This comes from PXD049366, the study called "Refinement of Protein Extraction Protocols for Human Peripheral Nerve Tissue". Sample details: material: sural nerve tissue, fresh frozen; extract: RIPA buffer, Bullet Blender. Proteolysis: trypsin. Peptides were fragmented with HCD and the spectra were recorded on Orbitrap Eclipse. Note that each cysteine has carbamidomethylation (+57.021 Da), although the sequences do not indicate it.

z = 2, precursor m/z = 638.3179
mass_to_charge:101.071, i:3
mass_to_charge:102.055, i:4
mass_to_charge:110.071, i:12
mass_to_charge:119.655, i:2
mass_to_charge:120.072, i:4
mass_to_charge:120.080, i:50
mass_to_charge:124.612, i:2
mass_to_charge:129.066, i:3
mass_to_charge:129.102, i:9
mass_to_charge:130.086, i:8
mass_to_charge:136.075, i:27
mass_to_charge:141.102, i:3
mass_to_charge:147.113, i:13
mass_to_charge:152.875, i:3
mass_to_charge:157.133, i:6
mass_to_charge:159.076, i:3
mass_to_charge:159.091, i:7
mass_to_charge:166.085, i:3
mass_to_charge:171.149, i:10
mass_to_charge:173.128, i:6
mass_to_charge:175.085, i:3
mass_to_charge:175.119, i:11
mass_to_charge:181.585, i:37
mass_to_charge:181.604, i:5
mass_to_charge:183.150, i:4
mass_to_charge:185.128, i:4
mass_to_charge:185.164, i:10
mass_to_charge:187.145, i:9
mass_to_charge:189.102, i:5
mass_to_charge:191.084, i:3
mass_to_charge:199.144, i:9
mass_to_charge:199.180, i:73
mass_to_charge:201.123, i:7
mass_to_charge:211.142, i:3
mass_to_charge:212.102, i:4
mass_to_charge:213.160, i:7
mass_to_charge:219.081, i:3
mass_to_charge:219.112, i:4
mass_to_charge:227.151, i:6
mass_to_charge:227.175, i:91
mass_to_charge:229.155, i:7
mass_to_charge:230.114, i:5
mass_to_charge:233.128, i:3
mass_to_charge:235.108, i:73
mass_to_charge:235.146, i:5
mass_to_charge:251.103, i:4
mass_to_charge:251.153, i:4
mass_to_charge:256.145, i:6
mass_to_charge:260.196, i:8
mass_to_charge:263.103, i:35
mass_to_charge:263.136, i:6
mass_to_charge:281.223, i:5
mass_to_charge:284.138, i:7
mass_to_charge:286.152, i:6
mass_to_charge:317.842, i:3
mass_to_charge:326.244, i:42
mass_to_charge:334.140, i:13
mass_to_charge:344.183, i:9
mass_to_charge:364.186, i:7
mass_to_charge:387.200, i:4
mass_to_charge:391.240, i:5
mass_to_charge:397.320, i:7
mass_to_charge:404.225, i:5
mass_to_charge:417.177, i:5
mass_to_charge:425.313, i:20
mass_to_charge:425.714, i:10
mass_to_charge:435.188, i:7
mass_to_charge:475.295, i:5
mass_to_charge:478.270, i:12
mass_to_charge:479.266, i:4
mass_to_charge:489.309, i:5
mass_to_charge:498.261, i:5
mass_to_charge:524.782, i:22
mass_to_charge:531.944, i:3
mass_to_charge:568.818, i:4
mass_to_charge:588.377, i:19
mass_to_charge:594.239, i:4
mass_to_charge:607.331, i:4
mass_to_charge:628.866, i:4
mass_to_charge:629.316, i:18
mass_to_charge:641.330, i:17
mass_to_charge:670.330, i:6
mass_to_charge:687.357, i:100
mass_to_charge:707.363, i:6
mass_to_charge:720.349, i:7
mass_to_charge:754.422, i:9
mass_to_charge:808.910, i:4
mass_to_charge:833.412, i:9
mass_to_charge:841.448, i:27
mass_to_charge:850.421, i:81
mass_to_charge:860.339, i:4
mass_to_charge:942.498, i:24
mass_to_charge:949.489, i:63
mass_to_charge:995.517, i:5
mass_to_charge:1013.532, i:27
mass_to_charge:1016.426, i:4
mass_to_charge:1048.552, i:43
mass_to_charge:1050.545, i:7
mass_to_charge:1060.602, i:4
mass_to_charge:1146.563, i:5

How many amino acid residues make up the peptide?
Its length is 11 residues.

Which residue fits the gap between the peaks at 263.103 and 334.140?
The gap equals 71.037 and corresponds to alanine (A), which has a residue mass of 71.037.

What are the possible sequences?
N[Deamidated]FATSLYSMIK - 98%

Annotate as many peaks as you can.
Imm-F = 120.080 | y1-H2O = 129.102 | y1-NH3 = 130.086 | Imm-Y = 136.075 | y1 = 147.113 | a2 = 235.108 | y2 = 260.196 | b2 = 263.103 | b3 = 334.140 | int. SLY = 364.186 | y3 = 391.240 | b4-H2O = 417.177 | b4 = 435.188 | y4 = 478.270 | y9-H2O 2+ = 498.261 | parent-H2O 2+ = 629.316 | y5 = 641.330 | y6 = 754.422 | y7 = 841.448 | y8 = 942.498 | y9-H2O = 995.517 | y9 = 1013.532